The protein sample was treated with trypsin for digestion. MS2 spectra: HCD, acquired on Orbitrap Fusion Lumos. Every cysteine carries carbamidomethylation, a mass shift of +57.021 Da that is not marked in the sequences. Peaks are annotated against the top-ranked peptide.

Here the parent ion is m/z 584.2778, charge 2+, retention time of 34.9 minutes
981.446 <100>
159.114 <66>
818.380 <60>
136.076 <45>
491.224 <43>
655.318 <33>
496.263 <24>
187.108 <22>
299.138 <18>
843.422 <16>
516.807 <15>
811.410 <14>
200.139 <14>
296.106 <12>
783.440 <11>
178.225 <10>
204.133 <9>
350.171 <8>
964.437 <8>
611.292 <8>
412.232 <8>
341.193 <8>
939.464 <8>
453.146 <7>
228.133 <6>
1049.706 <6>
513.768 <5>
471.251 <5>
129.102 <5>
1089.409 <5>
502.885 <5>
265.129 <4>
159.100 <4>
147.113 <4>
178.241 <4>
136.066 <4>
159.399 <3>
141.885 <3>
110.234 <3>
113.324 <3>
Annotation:
147.11,y1 +K
204.13,y2 +G
341.19,y3 +H
412.23,y4 +A
655.32,y6 +NE
818.38,y7 +Y
981.45,y8 +Y
491.22,y8 2+
187.11,b2 +SV
350.17,b3 +Y
129.10,y1-H2O
159.11,a2
136.08,Imm-Y
Leading candidate: SVYYNEAHGK
Confidence: confident, 99%
Molecular formula: C52H74N14O17; Intensity explained: 64%; Bonds covered: 7 of 9; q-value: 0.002; Observed mass: 1166.541 Da; Peptide ends: one end was not made by the enzyme; Order not shown by the fragments: S1-V2, N5-E6